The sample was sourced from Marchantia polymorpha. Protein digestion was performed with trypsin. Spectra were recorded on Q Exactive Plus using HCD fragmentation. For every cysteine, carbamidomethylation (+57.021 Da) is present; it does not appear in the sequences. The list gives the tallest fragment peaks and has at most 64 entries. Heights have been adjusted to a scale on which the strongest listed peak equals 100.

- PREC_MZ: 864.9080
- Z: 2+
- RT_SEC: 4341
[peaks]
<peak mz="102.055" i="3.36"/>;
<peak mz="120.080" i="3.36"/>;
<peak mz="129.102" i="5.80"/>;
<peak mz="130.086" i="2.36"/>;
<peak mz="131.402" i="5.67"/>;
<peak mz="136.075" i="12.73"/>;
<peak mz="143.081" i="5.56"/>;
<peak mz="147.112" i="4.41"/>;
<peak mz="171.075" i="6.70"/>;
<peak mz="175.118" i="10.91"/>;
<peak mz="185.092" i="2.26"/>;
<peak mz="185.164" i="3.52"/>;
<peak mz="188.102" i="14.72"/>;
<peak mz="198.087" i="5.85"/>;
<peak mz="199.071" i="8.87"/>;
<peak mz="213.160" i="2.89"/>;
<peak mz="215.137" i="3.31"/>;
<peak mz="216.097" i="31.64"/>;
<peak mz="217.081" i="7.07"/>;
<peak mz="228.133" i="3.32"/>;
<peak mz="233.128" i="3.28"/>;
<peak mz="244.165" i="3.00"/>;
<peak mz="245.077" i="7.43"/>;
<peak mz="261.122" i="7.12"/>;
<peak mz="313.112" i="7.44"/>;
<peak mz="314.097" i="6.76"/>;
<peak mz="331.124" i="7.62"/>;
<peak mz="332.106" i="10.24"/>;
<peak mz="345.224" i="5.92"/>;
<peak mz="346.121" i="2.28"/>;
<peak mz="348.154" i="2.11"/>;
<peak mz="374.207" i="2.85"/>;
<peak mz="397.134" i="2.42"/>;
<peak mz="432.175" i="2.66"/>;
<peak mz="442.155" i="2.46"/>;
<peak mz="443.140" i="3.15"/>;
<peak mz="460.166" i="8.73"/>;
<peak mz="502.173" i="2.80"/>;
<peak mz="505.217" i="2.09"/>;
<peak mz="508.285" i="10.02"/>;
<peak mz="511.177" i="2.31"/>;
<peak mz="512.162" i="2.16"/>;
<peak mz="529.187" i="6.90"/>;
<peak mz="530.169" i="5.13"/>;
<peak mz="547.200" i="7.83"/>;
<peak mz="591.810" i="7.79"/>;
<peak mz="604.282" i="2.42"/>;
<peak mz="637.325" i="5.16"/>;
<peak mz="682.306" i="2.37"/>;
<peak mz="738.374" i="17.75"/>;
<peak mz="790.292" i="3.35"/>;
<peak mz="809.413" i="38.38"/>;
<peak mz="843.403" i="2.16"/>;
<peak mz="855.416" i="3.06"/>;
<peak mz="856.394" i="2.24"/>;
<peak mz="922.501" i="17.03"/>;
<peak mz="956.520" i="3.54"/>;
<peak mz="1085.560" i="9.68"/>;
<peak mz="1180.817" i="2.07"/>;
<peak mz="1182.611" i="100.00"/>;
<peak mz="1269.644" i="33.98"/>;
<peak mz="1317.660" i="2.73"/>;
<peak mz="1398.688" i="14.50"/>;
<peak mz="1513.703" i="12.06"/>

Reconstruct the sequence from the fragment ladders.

The precursor's neutral mass is 1727.801 Da, given m/z 864.9080 and charge 2+.

Reading from the C-terminal end, the y series starts at water plus a proton (19.018):
y1 175.118: +156.100 = R
y3 345.224: +170.106 = maybe A + V, or G + L/I; order not shown
y4 508.285: +163.061 = Y
y5 637.325: +129.040 = E
y6 738.374: +101.049 = T
y7 809.413: +71.039 = A
y8 922.501: +113.088 = L/I
y9 1085.560: +163.059 = Y
y10 1182.611: +97.051 = P
y11 1269.644: +87.033 = S
y12 1398.688: +129.044 = E
y13 1513.703: +115.015 = D
MH+ exceeds the last y ion by 215.11, corresponding to maybe N + T, or Q + S; order not shown

b series (read from the N-terminus; start 1.007, a proton):
b2 216.097: +215.090 = maybe N + T, or Q + S; order not shown
b3 331.124: +115.027 = D
b4 460.166: +129.042 = E
b5 547.200: +87.034 = S

Putting the steps together: (215.090 Da)DESPYLATEY(170.106 Da)R. This is not a full sequence. L stands for leucine or isoleucine, which have the same mass.

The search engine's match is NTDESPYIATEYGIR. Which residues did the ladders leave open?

- NT: calculated 215.091, observed 215.090
- GI: calculated 170.106, observed 170.106
Total: 1727.800 Da calculated, 1727.801 Da from the precursor.

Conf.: very high
Peak identities: 175.118 -> y1, 345.224 -> y3, 508.285 -> y4, 637.325 -> y5, 738.374 -> y6, 809.413 -> y7, 922.501 -> y8, 1085.560 -> y9, 1182.611 -> y10, 591.810 -> y10^2, 1269.644 -> y11, 1398.688 -> y12, 1513.703 -> y13, 216.097 -> b2, 331.124 -> b3, 460.166 -> b4, 547.200 -> b5, 198.087 -> b2-H2O, 199.071 -> b2-NH3, 313.112 -> b3-H2O, 314.097 -> b3-NH3, 442.155 -> b4-H2O, 443.140 -> b4-NH3, 529.187 -> b5-H2O, 530.169 -> b5-NH3, 790.292 -> b7-NH3, 188.102 -> a2, 432.175 -> a4, 856.394 -> p-NH3^2, 185.092 -> SP internal, 217.081 -> TD internal, 233.128 -> PY-CO internal, 245.077 -> DE internal, 261.122 -> PY internal, 332.106 -> DES internal, 346.121 -> TDE internal, 348.154 -> SPY internal, 374.207 -> PYI internal, 102.055 -> immonium E, 136.075 -> immonium Y